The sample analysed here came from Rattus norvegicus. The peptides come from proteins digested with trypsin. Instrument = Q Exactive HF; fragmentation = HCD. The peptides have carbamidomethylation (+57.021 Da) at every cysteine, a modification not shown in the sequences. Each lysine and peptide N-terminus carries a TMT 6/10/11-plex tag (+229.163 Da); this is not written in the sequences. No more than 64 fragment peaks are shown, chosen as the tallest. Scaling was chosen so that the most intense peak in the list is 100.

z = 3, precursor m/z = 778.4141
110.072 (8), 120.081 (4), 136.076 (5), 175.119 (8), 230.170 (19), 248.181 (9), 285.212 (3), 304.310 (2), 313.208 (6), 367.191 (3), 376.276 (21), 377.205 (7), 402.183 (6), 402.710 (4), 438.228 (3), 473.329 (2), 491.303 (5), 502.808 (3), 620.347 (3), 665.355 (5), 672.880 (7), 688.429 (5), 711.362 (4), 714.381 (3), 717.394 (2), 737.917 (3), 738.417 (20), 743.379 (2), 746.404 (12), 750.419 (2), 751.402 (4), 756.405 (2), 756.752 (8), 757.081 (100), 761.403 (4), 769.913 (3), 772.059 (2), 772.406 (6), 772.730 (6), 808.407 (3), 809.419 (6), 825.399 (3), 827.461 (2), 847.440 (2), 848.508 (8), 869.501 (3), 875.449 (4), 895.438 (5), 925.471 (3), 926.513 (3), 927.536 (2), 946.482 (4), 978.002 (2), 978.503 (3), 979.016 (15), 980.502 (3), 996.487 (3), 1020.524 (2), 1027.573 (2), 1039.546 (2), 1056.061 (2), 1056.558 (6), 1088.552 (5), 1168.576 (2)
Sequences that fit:
1. M(ox)PIEGSENPERPFLDK, 0.90
Mods: oxidation on M1; Molecular formula: C97[13C]8H167N23[15N]2O32S; Calculated mass: 2332.2139 Da; Precursor mass error: +2.8 ppm; Explained intensity: 49%; Taxon: Rattus norvegicus; Precursor neutral mass: 2332.220 Da; Order not fixed by the main ion series: P2-E4, G5-E7, N8-E10, P12-L14
Assigned peaks:
376.276 y1
491.303 y2
848.508 y5
502.808 y6++
672.880 y9++
809.419 y12++
979.016 y15++
377.205 b1
757.081 precursor-CH4SO+++
772.406 precursor-H2O+++
772.730 precursor-NH3+++
120.081 imm F
230.170 tag ion